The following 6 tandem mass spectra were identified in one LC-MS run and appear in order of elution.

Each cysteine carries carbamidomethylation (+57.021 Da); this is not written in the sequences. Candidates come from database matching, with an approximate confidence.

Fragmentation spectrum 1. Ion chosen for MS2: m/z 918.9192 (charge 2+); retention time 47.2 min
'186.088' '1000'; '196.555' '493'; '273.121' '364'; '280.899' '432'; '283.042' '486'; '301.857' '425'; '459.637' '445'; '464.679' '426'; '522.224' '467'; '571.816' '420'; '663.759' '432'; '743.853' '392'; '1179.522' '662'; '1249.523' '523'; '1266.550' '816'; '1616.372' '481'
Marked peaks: y4 (522.224), y10 (1179.522), y11 (1266.550), b2 (186.088), y11-NH3 (1249.523), SGQ internal (273.121)
ID: GQLSGQSGEETQLEMDK, probability 90%
Mods: none; Molecular formula: C73H121N21O32S; Calculated monoisotopic mass: 1835.8207 Da; Mass error: +1.7 ppm; Bonds covered: 4 of 16; Measured neutral mass: 1835.824 Da

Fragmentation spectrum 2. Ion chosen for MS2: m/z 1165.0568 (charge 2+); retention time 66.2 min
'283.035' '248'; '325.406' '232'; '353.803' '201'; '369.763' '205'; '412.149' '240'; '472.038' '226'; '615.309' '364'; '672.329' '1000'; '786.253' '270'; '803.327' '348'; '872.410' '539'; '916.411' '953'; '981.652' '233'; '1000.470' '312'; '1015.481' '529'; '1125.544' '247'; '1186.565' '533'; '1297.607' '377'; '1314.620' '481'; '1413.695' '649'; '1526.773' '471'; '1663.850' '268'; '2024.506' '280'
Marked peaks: y6 (615.309), y7 (672.329), y9 (872.410), y10 (1000.470), y12 (1186.565), y13 (1314.620), y14 (1413.695), y15 (1526.773), y16 (1663.850), b7 (803.327), b8 (916.411), b9 (1015.481), y13-NH3 (1297.607), b10-H2O (1125.544)
ID: TDAQYSHLVQSVQAEGPEGGQK, probability 90%
Mods: none; Molecular formula: C98H153N29O37; Calculated monoisotopic mass: 2328.0982 Da; Mass error: +0.4 ppm; Bonds covered: 9 of 21; Species: Sparus aurata; Measured neutral mass: 2328.099 Da

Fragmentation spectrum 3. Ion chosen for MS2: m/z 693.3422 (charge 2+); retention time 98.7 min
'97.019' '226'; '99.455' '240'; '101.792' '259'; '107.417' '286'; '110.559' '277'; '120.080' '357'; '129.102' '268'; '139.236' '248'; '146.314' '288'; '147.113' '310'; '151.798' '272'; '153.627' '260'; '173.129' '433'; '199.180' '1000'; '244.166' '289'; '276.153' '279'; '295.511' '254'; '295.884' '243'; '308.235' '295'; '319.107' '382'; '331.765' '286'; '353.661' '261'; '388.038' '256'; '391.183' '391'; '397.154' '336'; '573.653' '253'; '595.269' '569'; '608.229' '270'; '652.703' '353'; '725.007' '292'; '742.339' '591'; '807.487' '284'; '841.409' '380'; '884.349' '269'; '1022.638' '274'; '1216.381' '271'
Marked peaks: y1 (147.113), y2 (276.153), y3 (391.183), y5 (595.269), y6 (742.339), y7 (841.409), y1-H2O (129.102), a2 (199.180), CSA internal (319.107), Imm-F (120.080)
ID: IICSAVFGFDEK, probability 99%
Mods: only the fixed ones; Molecular formula: C63H96N14O19S; Calculated monoisotopic mass: 1384.6697 Da; Mass error: +0.1 ppm; Bonds covered: 6 of 11; Species: Sparus aurata; Measured neutral mass: 1384.670 Da

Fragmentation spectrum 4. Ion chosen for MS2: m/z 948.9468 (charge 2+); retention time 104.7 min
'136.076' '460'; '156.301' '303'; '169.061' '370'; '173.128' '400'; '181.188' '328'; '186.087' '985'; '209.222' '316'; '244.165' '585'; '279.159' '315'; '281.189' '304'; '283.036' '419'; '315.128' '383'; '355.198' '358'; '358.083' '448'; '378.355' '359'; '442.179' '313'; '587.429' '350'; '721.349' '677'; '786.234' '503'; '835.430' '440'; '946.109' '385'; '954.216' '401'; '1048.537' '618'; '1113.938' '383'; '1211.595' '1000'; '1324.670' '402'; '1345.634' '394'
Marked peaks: y2 (244.165), y7 (721.349), y10 (1048.537), y11 (1211.595), y12 (1324.670), b2 (186.087), b3 (315.128), y3-H2O (355.198), b2-NH3 (169.061), Imm-Y (136.076)
ID: GQEEELYVDIGAYGEPK, probability 90%
Mods: none; Molecular formula: C84H125N19O31; Calculated monoisotopic mass: 1895.8789 Da; Mass error: +0.1 ppm; Bonds covered: 7 of 16; Species: Sparus aurata; Measured neutral mass: 1895.879 Da

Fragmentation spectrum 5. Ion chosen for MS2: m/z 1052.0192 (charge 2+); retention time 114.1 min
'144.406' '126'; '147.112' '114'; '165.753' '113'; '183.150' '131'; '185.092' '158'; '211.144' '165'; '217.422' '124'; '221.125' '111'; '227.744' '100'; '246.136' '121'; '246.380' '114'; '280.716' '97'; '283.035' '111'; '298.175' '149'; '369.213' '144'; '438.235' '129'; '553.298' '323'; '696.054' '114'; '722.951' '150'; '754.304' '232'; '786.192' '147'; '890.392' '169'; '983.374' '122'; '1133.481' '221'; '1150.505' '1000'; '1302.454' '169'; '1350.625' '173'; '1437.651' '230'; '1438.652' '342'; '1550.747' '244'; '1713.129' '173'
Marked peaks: y1 (147.112), y7 (890.392), y9 (1150.505), y11 (1350.625), y12 (1437.651), y13 (1550.747), b2 (211.144), b3 (298.175), b6 (553.298), y9-NH3 (1133.481), a2 (183.150), PS internal (185.092), PSAL internal (369.213), PYTNYD internal (754.304), y12 isotope (1438.652)
ID: LPSPSALSSLPYTNYDYSK, probability 90%
Mods: none; Molecular formula: C96H143N21O32; Calculated monoisotopic mass: 2102.0208 Da; Mass error: +1.4 ppm; Bonds covered: 8 of 18; Species: Sparus aurata; Measured neutral mass: 2102.024 Da

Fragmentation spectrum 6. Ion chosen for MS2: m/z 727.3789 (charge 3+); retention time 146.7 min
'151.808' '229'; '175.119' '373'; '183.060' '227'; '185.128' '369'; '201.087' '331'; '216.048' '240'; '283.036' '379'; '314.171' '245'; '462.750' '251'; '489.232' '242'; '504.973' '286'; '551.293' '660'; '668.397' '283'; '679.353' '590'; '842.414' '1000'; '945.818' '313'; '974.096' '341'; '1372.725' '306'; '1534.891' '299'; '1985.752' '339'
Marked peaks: y1 (175.119), y4 (551.293), y5 (679.353), y6 (842.414), b2 (185.128), b6 (668.397), EA internal (201.087), LEA internal (314.171)
ID: ALLELQLEAEDLYQTFQR, probability 90%
Mods: none; Molecular formula: C98H154N24O32; Calculated monoisotopic mass: 2179.1161 Da; Mass error: -0.6 ppm; Bonds covered: 6 of 17; Species: Sparus aurata; Measured neutral mass: 2179.115 Da

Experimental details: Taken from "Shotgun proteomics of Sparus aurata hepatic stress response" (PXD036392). The sample was prepared from Sparus aurata. Sample details: material: liver; trial: net handling; time: 45 days. Enzyme used for proteolysis: trypsin. Instrument: Q Exactive.